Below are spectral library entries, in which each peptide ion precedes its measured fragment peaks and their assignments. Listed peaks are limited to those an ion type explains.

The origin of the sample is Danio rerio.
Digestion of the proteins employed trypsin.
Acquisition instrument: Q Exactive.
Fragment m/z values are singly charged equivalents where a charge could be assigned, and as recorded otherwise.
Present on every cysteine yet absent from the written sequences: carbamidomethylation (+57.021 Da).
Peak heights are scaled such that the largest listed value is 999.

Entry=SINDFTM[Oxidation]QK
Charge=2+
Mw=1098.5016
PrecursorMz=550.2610
#m/e,Int.,annotation
173.128,999,a2
899.387,227,y7
201.123,211,b2
129.102,188,y1-H2O
120.081,159,Imm-F
835.392,159,y7-CH4SO
147.113,150,y1
130.086,118,y1-NH3
258.144,96,y2-NH3
101.071,78,Imm-Q
785.348,77,y6
422.209,71,y3
523.259,67,y4
670.316,62,y5
882.362,53,y7-NH3
275.171,47,y2
721.347,40,y6-CH4SO
183.113,37,b2-H2O
257.161,34,y2-H2O
652.312,31,y5-H2O
459.257,29,y4-CH4SO
606.322,28,y5-CH4SO
Estimated probability: 90%